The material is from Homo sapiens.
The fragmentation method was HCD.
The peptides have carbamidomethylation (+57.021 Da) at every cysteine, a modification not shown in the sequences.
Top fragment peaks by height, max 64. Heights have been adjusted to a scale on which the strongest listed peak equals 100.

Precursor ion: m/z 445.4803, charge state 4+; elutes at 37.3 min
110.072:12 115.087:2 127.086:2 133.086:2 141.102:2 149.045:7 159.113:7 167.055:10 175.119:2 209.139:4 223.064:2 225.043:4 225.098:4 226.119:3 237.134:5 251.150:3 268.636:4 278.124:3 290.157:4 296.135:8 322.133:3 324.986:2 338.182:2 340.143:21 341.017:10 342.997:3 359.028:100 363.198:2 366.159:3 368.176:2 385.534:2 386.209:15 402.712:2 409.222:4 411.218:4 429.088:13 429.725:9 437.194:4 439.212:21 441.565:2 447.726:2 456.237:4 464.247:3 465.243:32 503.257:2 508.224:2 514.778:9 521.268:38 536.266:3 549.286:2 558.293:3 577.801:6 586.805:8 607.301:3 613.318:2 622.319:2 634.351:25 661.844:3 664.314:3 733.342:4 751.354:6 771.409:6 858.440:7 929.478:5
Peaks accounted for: [(175.119, "y1 +R"), (363.198, "y3 +TS"), (464.247, "y4 +T"), (521.268, "y5 +G"), (634.351, "y6 +L"), (771.409, "y7 +H"), (386.209, "y7²⁺"), (858.440, "y8 +S"), (429.725, "y8²⁺"), (929.478, "y9 +A"), (465.243, "y9²⁺"), (514.778, "y10²⁺ +V"), (558.293, "y11²⁺ +S"), (586.805, "y12²⁺ +G"), (622.319, "y13²⁺ +A"), (340.143, "b3 +AMH"), (439.212, "b4 +V"), (536.266, "b5 +P"), (268.636, "b5²⁺"), (607.301, "b6 +A"), (751.354, "b8 +GS"), (503.257, "y5-H2O"), (456.237, "y9-H2O²⁺"), (549.286, "y11-H2O²⁺"), (577.801, "y12-H2O²⁺"), (613.318, "y13-H2O²⁺"), (661.844, "y14-H2O²⁺"), (322.133, "b3-H2O"), (733.342, "b8-H2O"), (411.218, "a4"), (209.139, "HV-CO internal"), (225.098, "SH internal"), (226.119, "PAG internal"), (237.134, "HV internal"), (251.150, "HL internal"), (278.124, "ASH-H2O internal"), (296.135, "ASH internal"), (338.182, "SHL internal"), (368.176, "MHV internal"), (409.222, "ASHL internal"), (110.072, "imm(H)")]
Interpretation: AMHVPAGSVASHLGTTSR (confident, 99%)
PTMs: none
Elemental formula: C74H123N25O24S
Calculated mass: 1777.8894 Da
Explained intensity: 61%
Bond coverage: 14 of 17
Precursor neutral mass: 1777.892 Da